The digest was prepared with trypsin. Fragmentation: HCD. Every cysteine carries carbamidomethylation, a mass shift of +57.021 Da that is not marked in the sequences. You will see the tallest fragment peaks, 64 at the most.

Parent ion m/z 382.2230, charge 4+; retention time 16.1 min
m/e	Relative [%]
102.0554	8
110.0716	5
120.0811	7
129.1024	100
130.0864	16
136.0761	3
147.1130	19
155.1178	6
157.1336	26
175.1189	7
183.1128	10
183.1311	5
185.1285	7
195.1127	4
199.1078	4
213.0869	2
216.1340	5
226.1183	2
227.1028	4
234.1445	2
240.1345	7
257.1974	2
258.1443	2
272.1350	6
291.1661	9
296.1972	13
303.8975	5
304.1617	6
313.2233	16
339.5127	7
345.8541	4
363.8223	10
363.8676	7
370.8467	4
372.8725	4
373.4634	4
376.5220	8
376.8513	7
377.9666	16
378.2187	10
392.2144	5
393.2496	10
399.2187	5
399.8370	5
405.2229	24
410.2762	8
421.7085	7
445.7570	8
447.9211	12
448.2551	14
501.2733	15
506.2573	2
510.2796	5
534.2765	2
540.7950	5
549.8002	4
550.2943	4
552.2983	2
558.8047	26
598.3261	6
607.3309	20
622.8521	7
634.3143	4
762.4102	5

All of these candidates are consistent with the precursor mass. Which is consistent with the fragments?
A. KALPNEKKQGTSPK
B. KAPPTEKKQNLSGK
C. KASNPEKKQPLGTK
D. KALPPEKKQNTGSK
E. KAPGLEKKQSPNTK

KALPPEKKQNTGSK, labeled D. Counting the matched b and y ions gives 7 for A, 3 for B, 1 for C, 15 for D and 1 for E.

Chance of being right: 99%
Fragment assignments:
ion	m/z
y(1)	147.1130
y(2)	234.1445
y(3)	291.1661
y(4)	392.2144
y(5)	506.2573
y(6)	634.3143
y(7)	762.4102
y(8)^2	445.7570
y(9)^2	510.2796
y(10)^2	558.8047
y(10)^3	372.8725
y(11)^2	607.3309
y(11)^3	405.2229
b(3)	313.2233
b(4)	410.2762
y(1)-18	129.1024
y(1)-17	130.0864
y(2)-18	216.1340
y(9)-18^2	501.2733
y(10)-18^2	549.8002
y(10)-17^2	550.2943
y(11)-18^2	598.3261
b(2)-17	183.1128
b(3)-17	296.1972
b(4)-17	393.2496
parent-17^4	377.9666
AL-28 internal	157.1336
AL internal	185.1285
PP internal	195.1127
PE-28 internal	199.1078
PE internal	227.1028
EK-18 internal	240.1345
KK internal	257.1974
EK internal	258.1443
immonium E	102.0554
parent-17^4 isotope	378.2187